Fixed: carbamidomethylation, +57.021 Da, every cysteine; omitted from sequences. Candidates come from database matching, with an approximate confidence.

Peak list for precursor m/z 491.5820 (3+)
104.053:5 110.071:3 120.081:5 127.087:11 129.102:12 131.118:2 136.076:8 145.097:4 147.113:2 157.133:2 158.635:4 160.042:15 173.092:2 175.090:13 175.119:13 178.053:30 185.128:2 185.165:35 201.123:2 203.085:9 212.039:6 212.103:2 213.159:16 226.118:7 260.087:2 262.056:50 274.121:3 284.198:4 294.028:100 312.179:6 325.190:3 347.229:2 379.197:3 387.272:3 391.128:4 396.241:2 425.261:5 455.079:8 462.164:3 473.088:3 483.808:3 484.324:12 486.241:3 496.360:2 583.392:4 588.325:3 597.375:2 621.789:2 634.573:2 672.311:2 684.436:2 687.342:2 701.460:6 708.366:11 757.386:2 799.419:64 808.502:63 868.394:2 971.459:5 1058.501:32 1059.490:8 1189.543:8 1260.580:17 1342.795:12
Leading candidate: VLAMSGDPNYLHR
Confidence in the match: 0.99
Next best: n/a
Molecular formula: C64H101N19O19S | Matched intensity: 35% | Protein match: Serine/threonine-protein phosphatase 2A 65 kDa regulatory subunit A alpha isoform (PPP2R1A, P30153) | Taxon: Homo sapiens | Observed mass: 1471.724 Da
Peak identities: 175.119 (y1+), 312.179 (y2+), 425.261 (y3+), 588.325 (y4+), 799.419 (y6+), 971.459 (y8+), 486.241 (y8++), 1058.501 (y9+), 1189.543 (y10+), 1260.580 (y11+), 687.342 (y12++), 213.159 (b2+), 284.198 (b3+), 621.789 (y11-H2O++), 868.394 (b9-NH3+), 185.165 (a2+), 260.087 (int. SGD), 391.128 (int. MSGD), 104.053 (imm(M)), 110.071 (imm(H)), 136.076 (imm(Y))

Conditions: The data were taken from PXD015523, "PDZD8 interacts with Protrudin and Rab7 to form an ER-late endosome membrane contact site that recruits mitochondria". The sample derives from Homo sapiens. Conditions of this sample: strain: HCT116; material: cells; treatment: DSP crosslinking; extract: immunoprecipitation, on-bead tryptic digest. Digestion of the proteins employed trypsin. Data acquired on Q Exactive Plus. The peak lists were processed by MaxQuant, which moves fragments of known charge to their 1+ m/z.